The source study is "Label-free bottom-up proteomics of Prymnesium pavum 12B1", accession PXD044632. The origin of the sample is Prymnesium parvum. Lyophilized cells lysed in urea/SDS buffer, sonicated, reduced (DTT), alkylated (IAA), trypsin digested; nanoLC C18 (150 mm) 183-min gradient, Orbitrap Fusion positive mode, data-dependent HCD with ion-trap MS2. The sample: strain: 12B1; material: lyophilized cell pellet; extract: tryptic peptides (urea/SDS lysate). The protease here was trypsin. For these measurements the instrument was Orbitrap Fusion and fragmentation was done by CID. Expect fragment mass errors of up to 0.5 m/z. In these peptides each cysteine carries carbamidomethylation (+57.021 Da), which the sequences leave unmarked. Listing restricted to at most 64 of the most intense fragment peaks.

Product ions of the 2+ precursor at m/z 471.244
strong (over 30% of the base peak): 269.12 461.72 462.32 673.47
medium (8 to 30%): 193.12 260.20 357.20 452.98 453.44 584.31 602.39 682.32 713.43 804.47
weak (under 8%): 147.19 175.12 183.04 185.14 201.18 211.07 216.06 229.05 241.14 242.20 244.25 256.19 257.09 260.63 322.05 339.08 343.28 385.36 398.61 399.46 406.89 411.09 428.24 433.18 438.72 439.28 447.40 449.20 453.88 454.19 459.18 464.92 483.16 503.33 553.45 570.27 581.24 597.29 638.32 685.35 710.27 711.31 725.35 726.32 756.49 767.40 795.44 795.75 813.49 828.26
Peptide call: HMAVNELK 99%
Modified residues: none | Formula: C40H68N12O12S | Calculated monoisotopic mass: 940.4800 Da | Backbone bonds with an ion: 6 of 7 | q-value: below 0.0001 | Taxon: Prymnesium parvum | Observed mass: 940.473 Da
Explained peaks:
* 147.19 = y_1
* 241.14 = a_2
* 242.20 = y_2-H2O
* 260.20 = y_2
* 269.12 = b_2
* 439.28 = b_4
* 462.32 = prec-H2O^2+
* 503.33 = y_4
* 584.31 = y_5-H2O
* 602.39 = y_5
* 673.47 = y_6
* 682.32 = b_6
* 767.40 = a_7
* 795.44 = b_7
* 804.47 = y_7